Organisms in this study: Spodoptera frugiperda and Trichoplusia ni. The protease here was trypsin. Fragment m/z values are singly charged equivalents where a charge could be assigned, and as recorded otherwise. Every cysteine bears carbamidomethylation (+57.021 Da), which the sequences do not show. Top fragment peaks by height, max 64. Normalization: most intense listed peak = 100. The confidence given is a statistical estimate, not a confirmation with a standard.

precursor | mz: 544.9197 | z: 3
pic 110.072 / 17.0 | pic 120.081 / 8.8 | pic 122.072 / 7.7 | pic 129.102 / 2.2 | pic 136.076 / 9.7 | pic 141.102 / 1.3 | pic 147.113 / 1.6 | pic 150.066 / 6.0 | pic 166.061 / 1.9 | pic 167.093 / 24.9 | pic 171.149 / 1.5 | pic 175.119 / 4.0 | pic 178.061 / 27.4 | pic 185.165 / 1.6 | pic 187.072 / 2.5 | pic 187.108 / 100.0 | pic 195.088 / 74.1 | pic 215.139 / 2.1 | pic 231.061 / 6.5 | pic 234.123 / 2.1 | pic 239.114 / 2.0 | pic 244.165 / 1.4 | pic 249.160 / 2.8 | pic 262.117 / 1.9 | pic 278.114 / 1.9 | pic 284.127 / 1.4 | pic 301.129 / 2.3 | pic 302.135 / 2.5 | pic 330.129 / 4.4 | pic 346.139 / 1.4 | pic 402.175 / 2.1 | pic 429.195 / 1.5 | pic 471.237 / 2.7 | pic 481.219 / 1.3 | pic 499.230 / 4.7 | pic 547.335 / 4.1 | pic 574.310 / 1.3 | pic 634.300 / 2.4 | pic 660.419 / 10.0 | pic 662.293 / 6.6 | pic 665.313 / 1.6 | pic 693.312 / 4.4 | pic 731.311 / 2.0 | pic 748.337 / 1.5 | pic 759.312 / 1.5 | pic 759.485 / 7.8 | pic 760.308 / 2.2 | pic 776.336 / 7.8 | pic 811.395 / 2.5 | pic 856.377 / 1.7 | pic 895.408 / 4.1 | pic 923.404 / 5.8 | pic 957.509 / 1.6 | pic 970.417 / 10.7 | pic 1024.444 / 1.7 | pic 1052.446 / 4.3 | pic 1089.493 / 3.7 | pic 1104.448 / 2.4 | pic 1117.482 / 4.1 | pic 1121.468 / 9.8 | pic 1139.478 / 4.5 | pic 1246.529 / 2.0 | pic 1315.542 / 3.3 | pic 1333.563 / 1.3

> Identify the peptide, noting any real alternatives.
GHPYTHYNFESLPA
Est. probability: 99%

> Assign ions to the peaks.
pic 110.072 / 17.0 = immonium H | pic 120.081 / 8.8 = immonium F | pic 122.072 / 7.7 = unknown | pic 129.102 / 2.2 = unknown | pic 136.076 / 9.7 = immonium Y | pic 141.102 / 1.3 = unknown | pic 147.113 / 1.6 = unknown | pic 150.066 / 6.0 = unknown | pic 166.061 / 1.9 = unknown | pic 167.093 / 24.9 = a2 | pic 171.149 / 1.5 = unknown | pic 175.119 / 4.0 = unknown | pic 178.061 / 27.4 = unknown | pic 185.165 / 1.6 = unknown | pic 187.072 / 2.5 = unknown | pic 187.108 / 100.0 = y2 | pic 195.088 / 74.1 = b2 | pic 215.139 / 2.1 = unknown | pic 231.061 / 6.5 = unknown | pic 234.123 / 2.1 = internal-NF-CO | pic 239.114 / 2.0 = internal-TH | pic 244.165 / 1.4 = unknown | pic 249.160 / 2.8 = unknown | pic 262.117 / 1.9 = internal-NF | pic 278.114 / 1.9 = internal-YN | pic 284.127 / 1.4 = unknown | pic 301.129 / 2.3 = internal-HY | pic 302.135 / 2.5 = unknown | pic 330.129 / 4.4 = unknown | pic 346.139 / 1.4 = unknown | pic 402.175 / 2.1 = internal-YTH | pic 429.195 / 1.5 = unknown | pic 471.237 / 2.7 = unknown | pic 481.219 / 1.3 = unknown | pic 499.230 / 4.7 = internal-HPYT | pic 547.335 / 4.1 = unknown | pic 574.310 / 1.3 = unknown | pic 634.300 / 2.4 = unknown | pic 660.419 / 10.0 = unknown | pic 662.293 / 6.6 = internal-PYTHY | pic 665.313 / 1.6 = a6 | pic 693.312 / 4.4 = b6 | pic 731.311 / 2.0 = unknown | pic 748.337 / 1.5 = unknown | pic 759.312 / 1.5 = unknown | pic 759.485 / 7.8 = unknown | pic 760.308 / 2.2 = unknown | pic 776.336 / 7.8 = internal-PYTHYN | pic 811.395 / 2.5 = unknown | pic 856.377 / 1.7 = b7 | pic 895.408 / 4.1 = unknown | pic 923.404 / 5.8 = unknown | pic 957.509 / 1.6 = unknown | pic 970.417 / 10.7 = b8 | pic 1024.444 / 1.7 = unknown | pic 1052.446 / 4.3 = unknown | pic 1089.493 / 3.7 = a9 | pic 1104.448 / 2.4 = unknown | pic 1117.482 / 4.1 = b9 | pic 1121.468 / 9.8 = unknown | pic 1139.478 / 4.5 = unknown | pic 1246.529 / 2.0 = b10 | pic 1315.542 / 3.3 = b11-H2O | pic 1333.563 / 1.3 = b11

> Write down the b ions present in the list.
b2, b6, b7, b8, b9, b10 and b11.